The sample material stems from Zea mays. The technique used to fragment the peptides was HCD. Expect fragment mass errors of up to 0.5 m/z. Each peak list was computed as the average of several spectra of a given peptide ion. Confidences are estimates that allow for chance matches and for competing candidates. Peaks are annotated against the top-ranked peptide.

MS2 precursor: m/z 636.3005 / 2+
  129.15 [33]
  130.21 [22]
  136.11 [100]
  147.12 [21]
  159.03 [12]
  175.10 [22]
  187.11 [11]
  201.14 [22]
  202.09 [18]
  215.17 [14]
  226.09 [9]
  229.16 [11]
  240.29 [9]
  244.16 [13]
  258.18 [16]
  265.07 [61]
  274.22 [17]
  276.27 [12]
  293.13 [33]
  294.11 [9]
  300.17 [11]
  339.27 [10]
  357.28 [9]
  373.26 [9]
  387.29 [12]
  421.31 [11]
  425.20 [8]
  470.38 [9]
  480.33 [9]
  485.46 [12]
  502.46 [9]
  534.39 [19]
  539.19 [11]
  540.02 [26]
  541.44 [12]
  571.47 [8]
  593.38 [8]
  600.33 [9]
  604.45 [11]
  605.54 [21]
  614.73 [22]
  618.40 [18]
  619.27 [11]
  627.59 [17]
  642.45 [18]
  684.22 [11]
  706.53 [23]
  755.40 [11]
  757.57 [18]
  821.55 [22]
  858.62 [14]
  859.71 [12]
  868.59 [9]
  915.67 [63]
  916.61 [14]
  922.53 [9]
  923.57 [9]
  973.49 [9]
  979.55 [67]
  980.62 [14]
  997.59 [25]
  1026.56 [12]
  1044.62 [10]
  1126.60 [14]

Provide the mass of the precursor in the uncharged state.
Result 1270.586 Da; calc: (m/z − 1.00728) × 2.

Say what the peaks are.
{"175.10": "y1", "265.07": "a2", "274.22": "y2", "293.13": "b2", "421.31": "y3", "534.39": "y4", "605.54": "y5", "627.59": "parent-H2O^2", "706.53": "y6", "821.55": "y7", "922.53": "y8", "979.55": "y9", "980.62": "y9+i"}

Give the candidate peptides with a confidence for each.
YEGTDTAIM(ox)VR
ID confidence: firm

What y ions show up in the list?
y1, y2, y3, y4, y5, y6, y7, y8 and y9.